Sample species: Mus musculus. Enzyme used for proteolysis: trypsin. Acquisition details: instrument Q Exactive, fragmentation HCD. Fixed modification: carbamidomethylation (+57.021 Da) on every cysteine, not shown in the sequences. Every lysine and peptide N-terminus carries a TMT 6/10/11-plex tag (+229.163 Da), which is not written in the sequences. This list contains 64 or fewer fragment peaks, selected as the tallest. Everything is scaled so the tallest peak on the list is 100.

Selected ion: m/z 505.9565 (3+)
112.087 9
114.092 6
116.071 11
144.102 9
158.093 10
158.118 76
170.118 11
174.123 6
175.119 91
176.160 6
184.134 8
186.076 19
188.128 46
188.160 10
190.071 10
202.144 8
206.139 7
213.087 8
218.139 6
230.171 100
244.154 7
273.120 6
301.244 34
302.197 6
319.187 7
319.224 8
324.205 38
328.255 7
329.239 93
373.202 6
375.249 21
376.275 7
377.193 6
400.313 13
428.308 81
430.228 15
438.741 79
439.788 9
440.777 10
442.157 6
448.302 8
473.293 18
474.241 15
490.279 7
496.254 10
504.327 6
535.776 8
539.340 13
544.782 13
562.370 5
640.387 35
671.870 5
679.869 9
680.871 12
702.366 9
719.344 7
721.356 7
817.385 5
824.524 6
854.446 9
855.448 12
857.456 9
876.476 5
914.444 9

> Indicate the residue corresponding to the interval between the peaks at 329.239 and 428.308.
Taking the difference yields 99.069, in agreement with valine (V), residue mass 99.068.

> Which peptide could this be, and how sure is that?
VVPN[Deamidated]NDKDR 99%

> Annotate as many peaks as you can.
R-NH3 immonium (112.087), y1-NH3 (158.093), y1 (175.119), internal PN[Deamidated] (213.087), cleaved tag (230.171), y2-NH3 (273.120), a1 (301.244), y3++ (324.205), b1 (329.239), y4-NH3++ (373.202), a2 (400.313), b2 (428.308), y5-NH3++ (430.228), y5++ (438.741), internal PN[Deamidated]ND (442.157), internal DK (473.293), y6++ (496.254), y7-H2O++ (535.776), y7++ (544.782), b4 (640.387), internal N[Deamidated]NDK (702.366), y5 (876.476), internal PN[Deamidated]NDKD (914.444)